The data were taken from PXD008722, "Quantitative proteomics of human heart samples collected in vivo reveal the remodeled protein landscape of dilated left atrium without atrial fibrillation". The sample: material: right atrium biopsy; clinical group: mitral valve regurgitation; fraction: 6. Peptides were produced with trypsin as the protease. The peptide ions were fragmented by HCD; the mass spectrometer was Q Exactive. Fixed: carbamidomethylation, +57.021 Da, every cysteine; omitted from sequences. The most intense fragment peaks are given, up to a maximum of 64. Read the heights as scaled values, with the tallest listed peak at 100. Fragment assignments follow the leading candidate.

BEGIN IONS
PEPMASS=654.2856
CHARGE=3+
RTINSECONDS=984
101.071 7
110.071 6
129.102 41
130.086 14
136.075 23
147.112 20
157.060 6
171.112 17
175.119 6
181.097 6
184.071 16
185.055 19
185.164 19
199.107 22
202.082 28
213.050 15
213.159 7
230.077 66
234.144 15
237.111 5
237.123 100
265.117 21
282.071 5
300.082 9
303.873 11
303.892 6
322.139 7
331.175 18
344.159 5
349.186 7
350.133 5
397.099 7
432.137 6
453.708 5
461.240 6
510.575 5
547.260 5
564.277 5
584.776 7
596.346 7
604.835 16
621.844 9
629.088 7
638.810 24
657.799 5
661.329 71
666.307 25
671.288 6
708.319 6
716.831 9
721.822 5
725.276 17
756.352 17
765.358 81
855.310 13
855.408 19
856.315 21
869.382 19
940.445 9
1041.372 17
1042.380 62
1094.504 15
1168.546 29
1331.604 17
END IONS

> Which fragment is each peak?
237.123 (internal TY-CO), 765.358 (y_13++), 661.329 (y_5), 230.077 (b_2), 129.102 (y_1-H2O), 1168.546 (y_10), 202.082 (a_2), 666.307 (y_11++), 136.075 (Y immonium), 199.107 (internal PT), 265.117 (internal TY), 147.112 (y_1), 855.408 (y_7), 331.175 (y_2-H2O), 171.112 (internal PT-CO), 1331.604 (y_11), 756.352 (y_13-H2O++), 1094.504 (y_9-NH3), 213.050 (b_2-NH3), 130.086 (y_1-NH3), 716.831 (y_12++), 300.082 (b_3-NH3), 322.139 (internal TYG), 584.776 (y_10++), 101.071 (Q immonium), 349.186 (y_2), 181.097 (internal PT-H2O), 110.071 (H immonium), 708.319 (y_12-NH3++), 432.137 (b_4), 657.799 (y_11-NH3++), 564.277 (y_4)

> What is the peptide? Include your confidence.
NDSDPTYGQQGHPNTW(+15.99)K (good)

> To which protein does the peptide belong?
Lipoma-preferred partner (LPP, Q93052), residues 311 to 327.

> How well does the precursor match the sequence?
With a calculated m/z of 654.2855, the error comes to +0.1 ppm.

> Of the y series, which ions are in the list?
y1, y2, y4, y5, y7, y10, y11, y12 and y13.

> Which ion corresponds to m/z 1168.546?
Assignment for m/z 1168.546: y_10, i.e. the last 10 residues (GQQGHPNTWK), charge 1+.